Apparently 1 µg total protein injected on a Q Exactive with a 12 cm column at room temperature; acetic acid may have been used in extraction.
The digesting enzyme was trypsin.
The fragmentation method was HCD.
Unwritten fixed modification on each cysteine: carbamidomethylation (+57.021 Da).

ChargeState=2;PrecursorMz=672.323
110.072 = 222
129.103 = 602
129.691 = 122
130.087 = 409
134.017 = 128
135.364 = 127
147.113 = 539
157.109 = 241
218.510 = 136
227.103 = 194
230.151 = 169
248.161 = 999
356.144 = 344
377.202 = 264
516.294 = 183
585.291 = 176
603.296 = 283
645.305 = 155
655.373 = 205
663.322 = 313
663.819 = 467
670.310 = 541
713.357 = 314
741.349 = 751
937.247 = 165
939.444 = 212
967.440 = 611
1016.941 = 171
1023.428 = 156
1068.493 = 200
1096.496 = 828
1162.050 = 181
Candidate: RPASEEAPEETK [fairly high]
Modified residues: none
Elemental formula: C55H90N16O23
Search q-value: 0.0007
Observed mass: 1342.631 Da
What each peak is:
- y1 +K, 147.113
- y2 +T, 248.161
- y3 +E, 377.202
- y5 +PE, 603.296
- b6, 670.310
- b7 +A, 741.349
- b9 +PE, 967.440
- b10 +E, 1096.496
- y1-18, 129.103
- y1-17, 130.087
- y2-18, 230.151
- y5-18, 585.291
- a7, 713.357
- a9, 939.444
- a10, 1068.493
- precursor-18^2+, 663.322
- precursor-17^2+, 663.819
- PE internal, 227.103
- PEE internal, 356.144